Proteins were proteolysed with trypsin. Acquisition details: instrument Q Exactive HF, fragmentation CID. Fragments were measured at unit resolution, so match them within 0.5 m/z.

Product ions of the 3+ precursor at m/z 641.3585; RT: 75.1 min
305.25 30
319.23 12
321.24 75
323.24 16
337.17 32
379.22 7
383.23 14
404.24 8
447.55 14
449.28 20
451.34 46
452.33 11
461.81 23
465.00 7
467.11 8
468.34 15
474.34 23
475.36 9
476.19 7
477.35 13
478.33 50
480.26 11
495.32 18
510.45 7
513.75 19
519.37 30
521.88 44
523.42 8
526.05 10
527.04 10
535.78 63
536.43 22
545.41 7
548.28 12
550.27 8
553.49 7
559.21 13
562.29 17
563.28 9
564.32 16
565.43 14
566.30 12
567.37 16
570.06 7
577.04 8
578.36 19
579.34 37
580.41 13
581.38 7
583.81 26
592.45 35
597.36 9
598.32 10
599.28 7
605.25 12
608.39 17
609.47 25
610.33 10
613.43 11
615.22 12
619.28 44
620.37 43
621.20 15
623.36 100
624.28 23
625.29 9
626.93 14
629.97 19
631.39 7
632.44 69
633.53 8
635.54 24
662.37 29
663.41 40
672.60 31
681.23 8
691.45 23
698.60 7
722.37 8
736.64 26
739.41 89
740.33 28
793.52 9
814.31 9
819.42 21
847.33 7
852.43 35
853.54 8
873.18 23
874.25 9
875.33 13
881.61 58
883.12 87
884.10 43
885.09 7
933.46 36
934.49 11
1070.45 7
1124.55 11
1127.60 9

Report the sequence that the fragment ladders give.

With m/z 641.3585 and charge 3+, the precursor has a neutral mass of 1921.054 Da.

Starting from water plus a proton (19.018), the y series reads from the C-terminus:
y1 451.34: +432.32 = K(+304.21)
y2 579.34: +128.00 = Q
y3 739.41: +160.07 = C(+57.02)
y4 852.43: +113.02 = L/I
Whole peptide (MH+) minus the last y ion: 1069.63 = residues not identified by this step

b ions, from the N-terminus, starting at a proton (1.007):
b2 578.36: +577.35 = perhaps C(+57.02) + L/I, or S + W, after taking off the terminal +304.21 (order unknown)
b3 691.45: +113.09 = L/I
b4 819.42: +127.97 = Q
b5 933.46: +114.04 = N
b6 1070.45: +136.99 = H

That gives [577.35 Da]LQNHLC[+57.0215]QK[+304.2071]; these steps do not settle the rest. Any L could be I.

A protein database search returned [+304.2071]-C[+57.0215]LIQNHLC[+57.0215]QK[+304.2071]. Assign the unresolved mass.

Gap 577.35 -> [+304.2071]-C[+57.0215]L (577.322)
The peptide's calculated mass is 1921.052 Da.

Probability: 0.99
Annotated peaks:
  739.41 y3
  535.78 b6++
  451.34 y1
  663.41 a3
  579.34 y2
  933.46 b5
  592.45 b7++
  852.43 y4
  672.60 b8++ or y8++
  740.33 y3 isotope
  736.64 b9++
  635.54 precursor-H2O+++
  691.45 b3
  819.42 b4
  578.36 b2
  495.32 y5++
  562.29 y2-NH3
  580.41 y2 isotope
  934.49 b5 isotope
  452.33 y1 isotope
  853.54 y4 isotope
  550.27 a2
  722.37 y3-NH3
  1070.45 b6